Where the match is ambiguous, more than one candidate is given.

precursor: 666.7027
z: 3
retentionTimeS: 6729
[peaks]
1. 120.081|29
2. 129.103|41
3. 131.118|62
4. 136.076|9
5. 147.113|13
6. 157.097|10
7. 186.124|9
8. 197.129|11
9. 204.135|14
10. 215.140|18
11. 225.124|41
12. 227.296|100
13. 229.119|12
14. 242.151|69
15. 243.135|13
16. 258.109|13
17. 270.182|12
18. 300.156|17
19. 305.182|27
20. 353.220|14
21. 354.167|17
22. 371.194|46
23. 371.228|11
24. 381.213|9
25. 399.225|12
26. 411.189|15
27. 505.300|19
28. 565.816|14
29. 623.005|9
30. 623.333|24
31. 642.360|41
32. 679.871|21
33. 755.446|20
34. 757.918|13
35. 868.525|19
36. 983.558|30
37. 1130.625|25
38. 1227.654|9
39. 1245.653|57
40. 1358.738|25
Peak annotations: y1 (147.113), y2 (204.135), y3 (305.182), y5 (505.300), y6 (642.360), y7 (755.446), y8 (868.525), y9 (983.558), y10 (1130.625), y10²⁺ (565.816), y11 (1245.653), y11²⁺ (623.333), y12 (1358.738), y12²⁺ (679.871), y14²⁺ (757.918), b2 (242.151), b3 (371.194), y1-H2O (129.103), y2-H2O (186.124), b2-NH3 (225.124), b3-NH3 (354.167), GV internal (157.097), EL-CO internal (215.140), ID internal (229.119), EL internal (243.135), QE internal (258.109), LGV internal (270.182), ELG internal (300.156), ELGV internal (399.225), imm F (120.081)
Suggested sequence: LQELGVIDFDLLHTVTGK
Match probability: 99%
Modifications: none
Chemical formula: C91H148N22O28
Theoretical neutral mass: 1997.0833 Da
Precursor error: +1.5 ppm
Intensity explained: 74%
Backbone bonds with an ion: 14 of 17
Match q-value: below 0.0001
Neutral mass: 1997.086 Da
Stretches of unproven order: L1-Q2, G5-V6, T14-V15

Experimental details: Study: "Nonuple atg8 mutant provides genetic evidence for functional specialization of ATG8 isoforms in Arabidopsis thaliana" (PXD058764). The sample derives from Arabidopsis thaliana. Conditions of this sample: strain: Col-0; material: seedlings, 7-day-old; extract: streptavidin pull-down of biotinylated proteins, on-bead trypsin digest. The digesting enzyme was trypsin. The instrument was Orbitrap Exploris 480, and the fragmentation method was HCD.